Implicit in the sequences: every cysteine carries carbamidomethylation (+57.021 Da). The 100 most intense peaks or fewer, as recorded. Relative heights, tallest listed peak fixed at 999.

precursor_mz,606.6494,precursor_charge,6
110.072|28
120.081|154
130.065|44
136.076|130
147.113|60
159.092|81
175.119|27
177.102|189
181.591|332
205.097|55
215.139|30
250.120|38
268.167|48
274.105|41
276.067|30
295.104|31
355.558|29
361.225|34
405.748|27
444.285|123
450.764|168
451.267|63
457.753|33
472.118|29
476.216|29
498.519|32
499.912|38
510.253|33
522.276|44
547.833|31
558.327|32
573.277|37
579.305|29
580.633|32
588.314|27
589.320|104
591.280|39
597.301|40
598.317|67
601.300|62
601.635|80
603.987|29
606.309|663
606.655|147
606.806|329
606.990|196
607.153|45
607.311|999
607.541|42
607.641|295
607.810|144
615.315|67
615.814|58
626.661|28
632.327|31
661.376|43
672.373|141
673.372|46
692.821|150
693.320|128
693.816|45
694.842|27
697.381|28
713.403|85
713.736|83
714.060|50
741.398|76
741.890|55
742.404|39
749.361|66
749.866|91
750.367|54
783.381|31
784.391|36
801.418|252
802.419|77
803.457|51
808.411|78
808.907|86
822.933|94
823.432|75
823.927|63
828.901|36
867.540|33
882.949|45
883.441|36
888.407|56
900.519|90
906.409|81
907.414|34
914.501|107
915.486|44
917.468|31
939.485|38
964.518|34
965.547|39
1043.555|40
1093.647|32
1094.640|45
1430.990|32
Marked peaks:
147.11: y(1)
867.54: y(7)
1093.65: y(9)
661.38: y(11)^2+
741.40: y(12)^2+
822.93: y(13)^2+
964.52: y(16)^2+
713.40: y(18)^3+
692.82: b(13)^2+
749.36: b(14)^2+
499.91: b(14)^3+
882.95: b(17)^2+
939.49: b(18)^2+
626.66: b(18)^3+
606.66: prec^6+
268.17: int(PIG)
110.07: immonium H
136.08: immonium Y
159.09: immonium W
693.32: b(13)^2+ 13C
693.82: b(13)^2+ 13C2
713.74: y(18)^3+ 13C
749.87: b(14)^2+ 13C
750.37: b(14)^2+ 13C2
823.43: y(13)^2+ 13C
823.93: y(13)^2+ 13C2
Possible identities: {"SCHTGLGRSAGWNIPIGLLYCDLPEPRKPLEK": "90%"}
Formula: C161H256N46O46S2
Calculated monoisotopic mass: 3633.8548 Da
Precursor error: -0.6 ppm
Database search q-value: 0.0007
From protein: Serotransferrin (TF, P02787)
Protein positions: 136-167
Species: Homo sapiens
Likely interfering peptide: GFSEGLWEIENNPTVK/3 at m/z 607.30, with b(2) 205.10, y(4) 444.29, y(5) 558.33, b(6) 591.28, y(6) 672.37, y(7) 801.42, b(8) 906.41, y(8) 914.50

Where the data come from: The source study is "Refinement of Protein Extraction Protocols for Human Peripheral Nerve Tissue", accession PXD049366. The sample is from Homo sapiens. Experimental condition: material: sural nerve tissue, fresh frozen; extract: 8 M urea, Bioruptor sonication. Protease used: trypsin. Precursors were fragmented using HCD; instrument: Orbitrap Eclipse.